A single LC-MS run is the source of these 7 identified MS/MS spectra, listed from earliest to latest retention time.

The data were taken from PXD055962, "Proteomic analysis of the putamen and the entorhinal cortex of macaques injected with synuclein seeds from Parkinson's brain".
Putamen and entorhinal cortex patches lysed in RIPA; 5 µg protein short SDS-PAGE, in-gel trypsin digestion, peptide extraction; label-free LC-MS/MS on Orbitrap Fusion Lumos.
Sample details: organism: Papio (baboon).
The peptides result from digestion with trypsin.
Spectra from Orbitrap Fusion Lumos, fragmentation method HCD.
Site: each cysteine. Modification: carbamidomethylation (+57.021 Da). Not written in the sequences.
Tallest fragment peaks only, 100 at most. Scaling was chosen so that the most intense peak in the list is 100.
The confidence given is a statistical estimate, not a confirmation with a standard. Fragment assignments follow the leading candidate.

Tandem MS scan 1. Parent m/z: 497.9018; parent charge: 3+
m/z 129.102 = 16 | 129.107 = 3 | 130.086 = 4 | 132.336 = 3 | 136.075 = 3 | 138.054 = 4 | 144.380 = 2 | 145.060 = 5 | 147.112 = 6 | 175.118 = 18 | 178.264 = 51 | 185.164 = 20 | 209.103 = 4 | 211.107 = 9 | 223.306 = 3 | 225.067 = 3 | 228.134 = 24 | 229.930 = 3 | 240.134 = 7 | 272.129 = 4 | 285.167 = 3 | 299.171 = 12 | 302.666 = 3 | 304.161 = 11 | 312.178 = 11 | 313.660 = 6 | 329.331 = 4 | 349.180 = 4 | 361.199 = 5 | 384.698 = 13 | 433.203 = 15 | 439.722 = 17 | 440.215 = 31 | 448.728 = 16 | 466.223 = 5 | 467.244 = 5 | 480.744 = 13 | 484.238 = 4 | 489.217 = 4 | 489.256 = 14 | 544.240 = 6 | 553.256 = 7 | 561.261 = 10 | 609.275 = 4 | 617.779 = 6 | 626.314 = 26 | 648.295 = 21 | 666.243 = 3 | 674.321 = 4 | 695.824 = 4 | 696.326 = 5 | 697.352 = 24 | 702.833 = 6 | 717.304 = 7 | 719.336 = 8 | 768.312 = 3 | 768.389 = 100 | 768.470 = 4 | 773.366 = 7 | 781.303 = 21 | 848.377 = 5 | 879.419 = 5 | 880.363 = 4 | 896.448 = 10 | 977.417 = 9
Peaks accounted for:
m/z 626.31: b6-H2O
m/z 648.30: y5
m/z 175.12: y1
m/z 433.20: y3
m/z 304.16: y2
m/z 561.26: y4
m/z 977.42: y8
m/z 719.34: y6
m/z 240.13: b3-H2O
m/z 553.26: y9^2+
m/z 773.37: b7
m/z 544.24: y4-NH3
m/z 313.66: b6-H2O^2+
m/z 702.83: y12^2+
m/z 617.78: y10^2+
m/z 848.38: y7
m/z 145.06: b2
m/z 466.22: b9^2+
m/z 489.22: y8^2+
m/z 272.13: y4-H2O^2+
m/z 674.32: y11^2+
Peptide: SGLEKEEASQEER
Assignment confidence: 99%
Backbone bonds with an ion: 12 of 12 | Protein match: Protein bassoon (A0A096NDF4) | Position in protein: 1705-1717
Further peaks fit a co-eluting peptide: VQAAHQWR, charge 2, m/z 498.26; its peaks: b2 228.13, b3 299.17, y2 361.20, y3 489.26, y5 697.35, y6 768.39, y7 896.45

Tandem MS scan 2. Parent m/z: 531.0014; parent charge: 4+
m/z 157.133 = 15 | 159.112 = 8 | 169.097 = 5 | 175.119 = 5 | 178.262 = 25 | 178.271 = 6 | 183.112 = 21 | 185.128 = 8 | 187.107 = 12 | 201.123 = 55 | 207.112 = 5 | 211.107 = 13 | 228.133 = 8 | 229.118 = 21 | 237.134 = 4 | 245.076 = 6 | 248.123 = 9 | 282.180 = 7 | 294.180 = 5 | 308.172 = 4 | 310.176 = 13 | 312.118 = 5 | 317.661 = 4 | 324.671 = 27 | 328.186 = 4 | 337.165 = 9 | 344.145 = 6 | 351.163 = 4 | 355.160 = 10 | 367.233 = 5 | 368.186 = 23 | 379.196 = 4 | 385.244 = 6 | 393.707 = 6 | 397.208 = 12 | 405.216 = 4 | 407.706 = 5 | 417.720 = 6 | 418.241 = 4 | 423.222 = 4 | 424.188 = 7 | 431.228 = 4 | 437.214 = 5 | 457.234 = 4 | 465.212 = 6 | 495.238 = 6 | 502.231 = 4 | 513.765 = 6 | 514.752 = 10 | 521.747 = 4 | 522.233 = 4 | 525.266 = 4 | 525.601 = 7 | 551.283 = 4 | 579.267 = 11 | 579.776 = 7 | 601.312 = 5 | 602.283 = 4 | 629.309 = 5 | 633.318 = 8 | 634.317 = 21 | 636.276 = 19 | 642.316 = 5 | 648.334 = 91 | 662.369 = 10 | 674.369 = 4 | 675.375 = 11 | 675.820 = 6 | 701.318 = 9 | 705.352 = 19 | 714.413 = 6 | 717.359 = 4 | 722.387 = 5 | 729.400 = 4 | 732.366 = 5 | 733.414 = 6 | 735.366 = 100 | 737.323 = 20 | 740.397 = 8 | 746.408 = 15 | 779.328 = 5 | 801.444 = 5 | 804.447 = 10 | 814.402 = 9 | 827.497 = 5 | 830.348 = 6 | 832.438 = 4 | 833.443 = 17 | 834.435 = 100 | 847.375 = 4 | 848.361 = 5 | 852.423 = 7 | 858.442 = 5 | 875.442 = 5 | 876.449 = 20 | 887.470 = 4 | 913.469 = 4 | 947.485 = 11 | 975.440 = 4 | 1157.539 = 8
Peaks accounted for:
m/z 737.32: y8
m/z 636.28: y7
m/z 187.11: y2-NH3
m/z 514.75: b9^2+
m/z 701.32: b6
m/z 814.40: b7
m/z 1157.54: b10
m/z 424.19: y9-H2O^2+
m/z 465.21: y4
m/z 848.36: y9-NH3
m/z 407.71: b7^2+
m/z 522.23: y5
m/z 847.38: y9-H2O
m/z 351.16: b6^2+
m/z 913.47: b8
m/z 457.23: b8^2+
Peptide: KHGCAFLVDEVQTGGGCTGK
Assignment confidence: 90%
Backbone bonds with an ion: 9 of 19 | Protein match: 4-aminobutyrate aminotransferase, mitochondrial (ABAT, A0A2I3N2G8) | Position in protein: 318-337
Further peaks fit a co-eluting peptide: EVVSPQEFK, charge 2, m/z 531.78; its peaks: b2 229.12, y2 294.18, b3 328.19, y3 423.22, y4 551.28, y5 648.33, y6 735.37, y7 834.44

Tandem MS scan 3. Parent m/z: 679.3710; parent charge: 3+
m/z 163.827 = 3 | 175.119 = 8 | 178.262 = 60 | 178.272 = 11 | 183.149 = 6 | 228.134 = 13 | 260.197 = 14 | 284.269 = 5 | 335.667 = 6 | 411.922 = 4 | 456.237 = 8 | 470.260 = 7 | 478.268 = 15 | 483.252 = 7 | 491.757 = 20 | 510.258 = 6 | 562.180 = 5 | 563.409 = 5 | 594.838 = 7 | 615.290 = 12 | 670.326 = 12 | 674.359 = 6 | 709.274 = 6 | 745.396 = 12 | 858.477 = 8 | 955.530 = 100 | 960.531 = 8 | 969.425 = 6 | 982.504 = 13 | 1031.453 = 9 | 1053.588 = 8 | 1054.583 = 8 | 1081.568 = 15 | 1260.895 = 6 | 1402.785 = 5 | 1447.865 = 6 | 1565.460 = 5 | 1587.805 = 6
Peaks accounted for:
m/z 955.53: y9
m/z 491.76: b8^2+
m/z 1081.57: b9
m/z 478.27: y9^2+
m/z 982.50: b8
m/z 745.40: y7
m/z 670.33: b5
m/z 858.48: y8
m/z 456.24: b7^2+
m/z 175.12: y1
m/z 483.25: int. PLANS
m/z 674.36: y6
m/z 335.67: b5^2+
Peptide: QRQEQIQAVPLANSQAVR
Assignment confidence: 90%
Backbone bonds with an ion: 8 of 17 | Protein match: Plectin (PLEC, A0A8I5N612) | Position in protein: 1347-1364

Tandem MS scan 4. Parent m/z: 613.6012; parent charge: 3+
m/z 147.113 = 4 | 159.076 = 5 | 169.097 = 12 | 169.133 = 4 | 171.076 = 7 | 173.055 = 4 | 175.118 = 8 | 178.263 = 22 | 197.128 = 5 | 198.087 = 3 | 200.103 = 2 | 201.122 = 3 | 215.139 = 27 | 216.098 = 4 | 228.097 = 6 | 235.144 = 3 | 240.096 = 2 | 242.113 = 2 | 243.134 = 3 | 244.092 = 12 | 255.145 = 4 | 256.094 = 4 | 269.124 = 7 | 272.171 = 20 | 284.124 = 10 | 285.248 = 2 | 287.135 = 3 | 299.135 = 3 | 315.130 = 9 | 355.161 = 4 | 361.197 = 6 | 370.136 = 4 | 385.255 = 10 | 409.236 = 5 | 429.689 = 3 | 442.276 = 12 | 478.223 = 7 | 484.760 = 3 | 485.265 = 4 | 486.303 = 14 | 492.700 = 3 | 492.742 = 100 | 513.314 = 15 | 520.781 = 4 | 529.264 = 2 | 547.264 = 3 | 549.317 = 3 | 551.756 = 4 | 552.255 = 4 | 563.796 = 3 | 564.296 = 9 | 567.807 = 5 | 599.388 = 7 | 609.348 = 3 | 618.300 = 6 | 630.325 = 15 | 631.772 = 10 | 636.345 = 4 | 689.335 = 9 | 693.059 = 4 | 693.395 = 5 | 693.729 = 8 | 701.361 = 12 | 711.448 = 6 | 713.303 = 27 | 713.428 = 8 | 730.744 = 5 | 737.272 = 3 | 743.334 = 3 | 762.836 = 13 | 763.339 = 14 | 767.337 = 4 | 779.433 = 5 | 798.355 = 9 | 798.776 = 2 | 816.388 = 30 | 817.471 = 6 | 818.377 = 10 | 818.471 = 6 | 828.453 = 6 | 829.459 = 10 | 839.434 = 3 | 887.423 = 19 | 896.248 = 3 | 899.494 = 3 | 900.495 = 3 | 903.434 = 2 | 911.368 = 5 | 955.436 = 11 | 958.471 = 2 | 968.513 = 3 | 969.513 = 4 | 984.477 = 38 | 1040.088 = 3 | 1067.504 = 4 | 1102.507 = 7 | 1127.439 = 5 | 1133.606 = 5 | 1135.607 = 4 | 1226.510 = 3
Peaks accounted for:
m/z 713.30: y11^2+
m/z 763.34: y12^2+ isotope
m/z 762.84: y12^2+
m/z 244.09: b3
m/z 955.44: y8
m/z 818.38: y7
m/z 631.77: y10^2+
m/z 689.34: y6
m/z 798.36: y13^2+
m/z 315.13: b4
m/z 175.12: y1
m/z 1102.51: y9
m/z 478.22: y8^2+
m/z 361.20: y2
m/z 618.30: y5
m/z 173.06: b2
m/z 216.10: a3
m/z 552.26: y9^2+ isotope
m/z 551.76: y9^2+
m/z 287.14: a4
m/z 547.26: y4
Peptide: GDAAVYCFHEAAGEWR
Assignment confidence: 99%
Backbone bonds with an ion: 13 of 15 | Protein match: Kelch repeat and BTB domain containing 11 (KBTBD11, A0A2I3MDD5) | Position in protein: 323-338
Further peaks fit a co-eluting peptide: EIPADAPWEAK, charge 2, m/z 613.81; its peaks: y1 147.11, b2 243.13, y5 630.33, y6 701.36, y7 816.39, y8 887.42, y9 984.48

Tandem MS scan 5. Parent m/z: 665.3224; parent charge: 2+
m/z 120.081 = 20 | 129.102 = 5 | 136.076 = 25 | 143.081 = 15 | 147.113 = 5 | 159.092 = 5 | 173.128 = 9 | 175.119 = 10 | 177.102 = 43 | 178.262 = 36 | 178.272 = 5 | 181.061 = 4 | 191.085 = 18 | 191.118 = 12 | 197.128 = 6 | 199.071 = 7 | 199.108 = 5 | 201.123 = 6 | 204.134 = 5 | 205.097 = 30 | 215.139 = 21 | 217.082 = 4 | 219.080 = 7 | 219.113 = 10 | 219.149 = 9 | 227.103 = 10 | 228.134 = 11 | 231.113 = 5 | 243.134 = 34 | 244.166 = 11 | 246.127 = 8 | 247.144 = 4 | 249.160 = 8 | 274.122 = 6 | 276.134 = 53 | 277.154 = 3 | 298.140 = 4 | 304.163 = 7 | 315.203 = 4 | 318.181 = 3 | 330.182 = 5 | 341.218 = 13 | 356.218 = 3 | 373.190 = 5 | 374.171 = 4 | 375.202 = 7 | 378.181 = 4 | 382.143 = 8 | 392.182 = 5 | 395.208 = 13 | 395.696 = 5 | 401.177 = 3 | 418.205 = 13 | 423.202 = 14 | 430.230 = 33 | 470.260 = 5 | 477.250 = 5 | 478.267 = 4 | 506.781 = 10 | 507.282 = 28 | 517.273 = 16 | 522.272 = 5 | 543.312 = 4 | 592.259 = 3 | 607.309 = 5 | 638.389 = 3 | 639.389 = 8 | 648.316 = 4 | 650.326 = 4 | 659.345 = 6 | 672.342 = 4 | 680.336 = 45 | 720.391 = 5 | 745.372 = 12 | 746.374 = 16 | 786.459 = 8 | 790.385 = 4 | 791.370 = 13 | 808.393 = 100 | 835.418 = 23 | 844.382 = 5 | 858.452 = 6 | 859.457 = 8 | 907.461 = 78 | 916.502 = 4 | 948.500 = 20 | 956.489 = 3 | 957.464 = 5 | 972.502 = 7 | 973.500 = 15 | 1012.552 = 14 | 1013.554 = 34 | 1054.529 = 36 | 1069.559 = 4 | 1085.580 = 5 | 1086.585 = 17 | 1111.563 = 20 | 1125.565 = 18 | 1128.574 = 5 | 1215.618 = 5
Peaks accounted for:
m/z 136.08: immonium Y
m/z 835.42: y7
m/z 948.50: y8
m/z 1111.56: y9
m/z 191.09: a2
m/z 244.17: y2
m/z 382.14: b3
m/z 219.08: b2
m/z 147.11: y1
m/z 129.10: y1-H2O
m/z 720.39: y6
m/z 607.31: y5
m/z 315.20: y3
m/z 478.27: y4
Peptide: SMYLDIEYAPK
Assignment confidence: 90%
Backbone bonds with an ion: 9 of 10 | Protein match: Neural cell adhesion molecule 2 (NCAM2, A0A096NAB5) | Position in protein: 392-402
Further peaks fit a co-eluting peptide: GFAFVQYVNER, charge 2, m/z 665.33; its peaks: y1 175.12, b2 205.10, b3 276.13, y2 304.16, y3 418.21, b4 423.20, y4 517.27, b5 522.27, b6 650.33, y5 680.34, y6 808.39, y7 907.46, y8 1054.53, y9 1125.57

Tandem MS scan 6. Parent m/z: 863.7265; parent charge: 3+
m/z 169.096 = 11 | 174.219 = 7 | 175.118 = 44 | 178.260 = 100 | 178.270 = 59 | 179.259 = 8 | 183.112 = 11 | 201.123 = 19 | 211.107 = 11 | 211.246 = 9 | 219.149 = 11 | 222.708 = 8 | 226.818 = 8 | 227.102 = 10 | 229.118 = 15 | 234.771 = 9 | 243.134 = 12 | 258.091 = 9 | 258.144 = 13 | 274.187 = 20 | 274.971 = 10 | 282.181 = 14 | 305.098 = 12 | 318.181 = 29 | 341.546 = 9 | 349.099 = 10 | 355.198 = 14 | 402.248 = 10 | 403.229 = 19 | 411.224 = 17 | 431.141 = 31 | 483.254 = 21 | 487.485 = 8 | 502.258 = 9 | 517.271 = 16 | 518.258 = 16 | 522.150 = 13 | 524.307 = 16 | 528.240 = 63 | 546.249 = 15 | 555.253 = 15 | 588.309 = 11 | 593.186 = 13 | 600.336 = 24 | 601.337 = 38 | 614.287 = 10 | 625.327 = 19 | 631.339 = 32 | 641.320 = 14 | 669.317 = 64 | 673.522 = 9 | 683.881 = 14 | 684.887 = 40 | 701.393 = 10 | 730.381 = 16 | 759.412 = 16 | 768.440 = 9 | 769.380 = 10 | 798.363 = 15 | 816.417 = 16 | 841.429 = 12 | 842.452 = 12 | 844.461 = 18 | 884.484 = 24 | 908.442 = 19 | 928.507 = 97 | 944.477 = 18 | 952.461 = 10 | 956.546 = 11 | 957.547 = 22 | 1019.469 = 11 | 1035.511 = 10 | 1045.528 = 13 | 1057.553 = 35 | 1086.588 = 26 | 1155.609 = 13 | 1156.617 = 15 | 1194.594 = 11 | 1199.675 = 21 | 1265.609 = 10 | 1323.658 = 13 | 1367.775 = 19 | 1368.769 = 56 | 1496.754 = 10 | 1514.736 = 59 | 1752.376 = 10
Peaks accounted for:
m/z 1514.74: y14
m/z 175.12: y1
m/z 274.19: y2
m/z 944.48: y8
m/z 816.42: y7
m/z 517.27: y4
m/z 522.15: b4
m/z 1045.53: y9
m/z 593.19: b5
m/z 305.10: b2
m/z 588.31: y5
m/z 701.39: y6
m/z 402.25: y3
Peptide: [+42.0106]-MMCGAPSAVQPATAETQDIADQVR
Assignment confidence: 99%
Backbone bonds with an ion: 13 of 23 | Protein match: Cystatin-B (A0A096NIL5) | Position in protein: 1-24

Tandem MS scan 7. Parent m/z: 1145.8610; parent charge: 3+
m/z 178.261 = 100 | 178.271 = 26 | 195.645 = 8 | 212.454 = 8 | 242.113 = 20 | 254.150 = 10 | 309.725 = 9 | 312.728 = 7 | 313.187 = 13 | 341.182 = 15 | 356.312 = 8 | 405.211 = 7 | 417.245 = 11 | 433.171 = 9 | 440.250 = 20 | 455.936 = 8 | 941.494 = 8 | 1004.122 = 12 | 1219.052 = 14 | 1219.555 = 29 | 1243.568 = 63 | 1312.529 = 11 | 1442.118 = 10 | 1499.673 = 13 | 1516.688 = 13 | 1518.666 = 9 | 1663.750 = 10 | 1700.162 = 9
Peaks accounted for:
m/z 1243.57: y10
m/z 1219.56: y20^2+ isotope
m/z 440.25: b5
m/z 242.11: b3
m/z 341.18: b4
m/z 1219.05: y20^2+
m/z 313.19: a4
m/z 1516.69: y12
m/z 417.25: y3
m/z 254.15: int. PGV
m/z 1442.12: y24^2+
m/z 1663.75: y13
m/z 433.17: int. PGYD
Peptide: SPGVVISDDEPGYDLDLFCIPNHYAEDLER
Assignment confidence: 90%
Backbone bonds with an ion: 9 of 29 | Protein match: Hypoxanthine phosphoribosyltransferase (HPRT1, A0A2I3N9E6) | Position in protein: 5-34